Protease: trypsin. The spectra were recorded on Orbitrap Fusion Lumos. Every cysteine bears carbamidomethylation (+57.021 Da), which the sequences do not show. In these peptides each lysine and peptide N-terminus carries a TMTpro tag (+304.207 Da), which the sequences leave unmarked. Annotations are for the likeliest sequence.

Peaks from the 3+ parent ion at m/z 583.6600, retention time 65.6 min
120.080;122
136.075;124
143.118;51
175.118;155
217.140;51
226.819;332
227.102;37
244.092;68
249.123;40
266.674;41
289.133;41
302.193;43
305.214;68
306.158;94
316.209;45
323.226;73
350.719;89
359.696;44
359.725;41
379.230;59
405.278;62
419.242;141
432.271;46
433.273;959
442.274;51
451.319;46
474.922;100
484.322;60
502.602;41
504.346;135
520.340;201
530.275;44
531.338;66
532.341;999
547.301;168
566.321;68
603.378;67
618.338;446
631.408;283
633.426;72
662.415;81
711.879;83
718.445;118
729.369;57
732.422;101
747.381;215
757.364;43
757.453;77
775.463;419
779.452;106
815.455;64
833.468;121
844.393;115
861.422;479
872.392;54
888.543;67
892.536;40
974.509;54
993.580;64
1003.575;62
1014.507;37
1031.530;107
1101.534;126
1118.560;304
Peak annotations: 175.118: y1 +R, 306.158: y2 +M, 419.242: y3 +L, 547.301: y4 +Q, 618.338: y5 +A, 747.381: y6 +E, 861.422: y7 +N, 974.509: y8 +L, 1031.530: y9 +G, 1118.560: y10 +S, 433.273: b1 +Q, 532.341: b2 +V, 631.408: b3 +V, 718.445: b4 +S, 775.463: b5 +G, 888.543: b6 +L, 289.133: y2-NH3, 530.275: y4-NH3, 729.369: y6-H2O, 844.393: y7-NH3, 1014.507: y9-NH3, 1101.534: y10-NH3, 757.453: b5-H2O, 405.278: a1, 504.346: a2, 244.092: int NE, 305.214: tag ion
Candidates, best first:
1. QVVSGLNEAQLMR | confident, 99%
PTMs: only the fixed ones; Molecular formula: C68[13C]7H130N20[15N]2O23S; Share of listed intensity explained: 67%; Backbone bonds with an ion: 12 of 12; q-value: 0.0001; Measured neutral mass: 1747.958 Da; Order taken from the database: none